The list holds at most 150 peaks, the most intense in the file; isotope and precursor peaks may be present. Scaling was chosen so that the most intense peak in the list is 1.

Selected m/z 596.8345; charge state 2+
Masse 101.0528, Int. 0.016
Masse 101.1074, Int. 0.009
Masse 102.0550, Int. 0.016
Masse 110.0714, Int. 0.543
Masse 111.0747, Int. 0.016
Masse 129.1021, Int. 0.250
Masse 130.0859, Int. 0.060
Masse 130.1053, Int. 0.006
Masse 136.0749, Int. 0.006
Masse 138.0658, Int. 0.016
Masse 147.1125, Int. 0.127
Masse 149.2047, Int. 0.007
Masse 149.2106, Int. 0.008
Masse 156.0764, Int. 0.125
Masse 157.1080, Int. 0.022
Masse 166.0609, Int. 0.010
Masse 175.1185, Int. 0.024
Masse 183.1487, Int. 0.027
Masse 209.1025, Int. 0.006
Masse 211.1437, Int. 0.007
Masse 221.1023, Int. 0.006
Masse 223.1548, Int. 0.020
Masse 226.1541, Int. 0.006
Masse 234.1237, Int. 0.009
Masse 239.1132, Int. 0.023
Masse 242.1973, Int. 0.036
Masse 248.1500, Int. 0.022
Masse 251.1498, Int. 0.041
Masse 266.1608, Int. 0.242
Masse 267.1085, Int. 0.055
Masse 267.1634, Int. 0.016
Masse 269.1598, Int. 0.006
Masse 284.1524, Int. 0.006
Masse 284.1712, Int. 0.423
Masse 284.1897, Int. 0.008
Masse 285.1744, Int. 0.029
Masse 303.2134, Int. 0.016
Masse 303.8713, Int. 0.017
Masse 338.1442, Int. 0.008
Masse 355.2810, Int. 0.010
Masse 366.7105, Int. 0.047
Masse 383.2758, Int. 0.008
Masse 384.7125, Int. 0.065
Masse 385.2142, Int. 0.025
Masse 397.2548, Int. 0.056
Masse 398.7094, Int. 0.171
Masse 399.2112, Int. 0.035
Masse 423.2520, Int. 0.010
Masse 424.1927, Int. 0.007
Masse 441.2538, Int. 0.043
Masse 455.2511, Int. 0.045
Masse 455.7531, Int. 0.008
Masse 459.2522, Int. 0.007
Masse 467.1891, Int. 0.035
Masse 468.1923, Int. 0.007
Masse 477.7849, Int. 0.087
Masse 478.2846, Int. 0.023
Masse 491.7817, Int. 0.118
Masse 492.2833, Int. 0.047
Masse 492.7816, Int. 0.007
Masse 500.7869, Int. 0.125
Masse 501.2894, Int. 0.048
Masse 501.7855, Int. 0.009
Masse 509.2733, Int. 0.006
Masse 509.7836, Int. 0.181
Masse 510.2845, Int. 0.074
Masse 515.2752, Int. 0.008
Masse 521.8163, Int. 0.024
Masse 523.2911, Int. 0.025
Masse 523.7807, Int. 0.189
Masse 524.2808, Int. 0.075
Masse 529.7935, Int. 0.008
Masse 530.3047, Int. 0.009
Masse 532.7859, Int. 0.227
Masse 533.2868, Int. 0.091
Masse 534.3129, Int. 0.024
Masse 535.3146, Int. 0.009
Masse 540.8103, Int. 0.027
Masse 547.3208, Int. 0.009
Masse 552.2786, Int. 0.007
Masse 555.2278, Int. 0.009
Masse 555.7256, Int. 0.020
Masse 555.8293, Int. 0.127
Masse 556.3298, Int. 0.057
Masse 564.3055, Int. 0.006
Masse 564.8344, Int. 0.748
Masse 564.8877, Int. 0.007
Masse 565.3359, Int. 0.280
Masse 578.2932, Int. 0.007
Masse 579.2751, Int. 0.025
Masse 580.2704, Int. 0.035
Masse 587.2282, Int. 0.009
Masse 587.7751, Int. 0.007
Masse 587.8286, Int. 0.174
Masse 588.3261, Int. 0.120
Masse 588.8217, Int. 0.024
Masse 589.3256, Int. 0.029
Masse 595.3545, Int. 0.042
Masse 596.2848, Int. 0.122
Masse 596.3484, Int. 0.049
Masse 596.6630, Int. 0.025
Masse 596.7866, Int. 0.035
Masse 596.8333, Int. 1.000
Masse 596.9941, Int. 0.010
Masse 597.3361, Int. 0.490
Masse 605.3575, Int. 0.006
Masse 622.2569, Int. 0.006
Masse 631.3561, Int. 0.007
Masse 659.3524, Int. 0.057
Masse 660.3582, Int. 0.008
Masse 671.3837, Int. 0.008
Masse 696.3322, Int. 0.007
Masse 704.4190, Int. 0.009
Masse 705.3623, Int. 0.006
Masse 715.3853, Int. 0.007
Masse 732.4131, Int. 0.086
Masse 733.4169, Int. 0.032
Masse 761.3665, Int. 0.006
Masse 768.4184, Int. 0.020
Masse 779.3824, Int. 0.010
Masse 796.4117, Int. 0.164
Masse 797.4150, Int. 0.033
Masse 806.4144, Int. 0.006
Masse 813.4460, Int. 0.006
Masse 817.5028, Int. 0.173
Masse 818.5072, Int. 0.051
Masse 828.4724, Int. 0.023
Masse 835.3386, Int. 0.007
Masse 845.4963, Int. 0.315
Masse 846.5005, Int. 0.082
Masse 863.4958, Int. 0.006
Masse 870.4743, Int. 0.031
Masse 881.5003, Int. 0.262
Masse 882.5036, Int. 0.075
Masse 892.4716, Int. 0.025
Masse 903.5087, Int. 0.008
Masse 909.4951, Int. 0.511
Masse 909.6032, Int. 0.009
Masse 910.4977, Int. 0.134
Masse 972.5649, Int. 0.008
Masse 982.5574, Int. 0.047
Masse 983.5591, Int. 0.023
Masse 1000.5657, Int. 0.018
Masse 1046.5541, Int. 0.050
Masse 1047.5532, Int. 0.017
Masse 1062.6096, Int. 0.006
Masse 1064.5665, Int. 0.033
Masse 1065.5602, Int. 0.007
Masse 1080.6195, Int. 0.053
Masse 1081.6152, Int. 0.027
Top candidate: RILM(+15.99)EHIHK [firm]
Modified residues: oxidation on M4
Calculated mass: 1191.6546 Da
Mass error: -0.2 ppm
Cleavages seen: 5 of 8
Source protein: Large ribosomal subunit protein eL19 (RPL19, P84098)
Protein positions: 136-144
Taxon: Homo sapiens
Neutral mass: 1191.654 Da
Order taken from the database: R1-L3, M4-E5
Assigned peaks: {"147.1125": "y1", "284.1712": "y2", "397.2548": "y3", "534.3129": "y4", "383.2758": "b3", "659.3524": "b5", "796.4117": "b6", "398.7094": "b6(2+)", "909.4951": "b7", "455.2511": "b7(2+)", "1046.5541": "b8", "523.7807": "b8(2+)", "129.1021": "y1-18", "130.0859": "y1-17", "266.1608": "y2-18", "972.5649": "y8-64", "595.3545": "b5-64", "732.4131": "b6-64", "779.3824": "b6-17", "845.4963": "b7-64", "892.4716": "b7-17", "982.5574": "b8-64", "242.1973": "a2", "355.2810": "a3", "631.3561": "a5", "768.4184": "a6", "881.5003": "a7", "564.8344": "precursor-64(2+)", "587.8286": "precursor-18(2+)", "596.8333": "precursor(2+)", "223.1548": "int(HI-28)", "239.1132": "int(EH-28)", "251.1498": "int(HI)", "267.1085": "int(EH)", "101.1074": "imm. K", "102.0550": "imm. E", "110.0714": "imm. H", "111.0747": "imm. H isotope", "130.1053": "y1-18 isotope", "267.1634": "y2-18 isotope", "285.1744": "y2 isotope", "399.2112": "b6(2+) isotope", "455.7531": "b7(2+) isotope", "524.2808": "b8(2+) isotope", "535.3146": "y4 isotope", "565.3359": "precursor-64(2+) isotope", "588.3261": "precursor-18(2+) isotope", "597.3361": "precursor(2+) isotope", "660.3582": "b5 isotope", "733.4169": "b6-64 isotope", "797.4150": "b6 isotope", "846.5005": "b7-64 isotope", "882.5036": "a7 isotope", "910.4977": "b7 isotope", "983.5591": "b8-64 isotope", "1047.5532": "b8 isotope"}

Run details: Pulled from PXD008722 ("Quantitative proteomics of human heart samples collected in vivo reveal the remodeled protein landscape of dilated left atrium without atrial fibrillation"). Species of origin: Homo sapiens. Sample details: material: right atrium biopsy; clinical group: mitral valve regurgitation; fraction: 8. Digestion: trypsin. Spectra were acquired by HCD fragmentation; the instrument was Q Exactive.